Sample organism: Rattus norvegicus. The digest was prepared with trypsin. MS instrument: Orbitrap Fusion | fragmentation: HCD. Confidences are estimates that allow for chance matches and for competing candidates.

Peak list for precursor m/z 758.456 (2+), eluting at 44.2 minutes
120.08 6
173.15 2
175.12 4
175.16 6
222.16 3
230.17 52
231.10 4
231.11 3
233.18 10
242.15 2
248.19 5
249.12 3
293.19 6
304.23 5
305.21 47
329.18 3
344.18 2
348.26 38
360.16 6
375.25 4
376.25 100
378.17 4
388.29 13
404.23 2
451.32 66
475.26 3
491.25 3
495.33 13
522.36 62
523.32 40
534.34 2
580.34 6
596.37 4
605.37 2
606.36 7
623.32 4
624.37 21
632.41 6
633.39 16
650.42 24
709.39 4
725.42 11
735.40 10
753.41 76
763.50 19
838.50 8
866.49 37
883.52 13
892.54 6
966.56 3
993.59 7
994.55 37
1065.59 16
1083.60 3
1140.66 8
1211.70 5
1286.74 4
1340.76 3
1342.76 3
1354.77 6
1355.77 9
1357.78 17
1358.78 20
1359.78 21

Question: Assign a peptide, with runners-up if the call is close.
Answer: [TMTpro]-AFTELQAK[TMTpro] (prob. 99%)

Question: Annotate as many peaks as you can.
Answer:
- immonium F, 120.08
- internal-TE, 231.10
- internal-FT-H2O, 231.11
- internal-LQ, 242.15
- internal-FT, 249.12
- cleaved tag, 305.21
- internal-TEL, 344.18
- a(1), 348.26
- internal-FTE-H2O, 360.16
- b(1), 376.25
- internal-FTE, 378.17
- y(1), 451.32
- internal-FTEL, 491.25
- a(2), 495.33
- y(2), 522.36
- b(2), 523.32
- a(3), 596.37
- b(3)-H2O, 606.36
- b(3), 624.37
- y(3)-H2O, 632.41
- y(3)-NH3, 633.39
- y(3), 650.42
- a(4), 725.42
- b(4)-H2O, 735.40
- b(4), 753.41
- y(4), 763.50
- a(5), 838.50
- b(5), 866.49
- y(5), 892.54
- a(6), 966.56
- y(6), 993.59
- b(6), 994.55
- b(7), 1065.59
- y(7), 1140.66

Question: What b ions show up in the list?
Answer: b1, b2, b3, b4, b5, b6 and b7.

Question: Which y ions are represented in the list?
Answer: y1, y2, y3, y4, y5, y6 and y7.

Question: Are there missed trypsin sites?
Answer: No site was missed.

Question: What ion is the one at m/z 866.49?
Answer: You are looking at b(5) at m/z 866.49, which corresponds to the first 5 residues (AFTEL), charge 1+.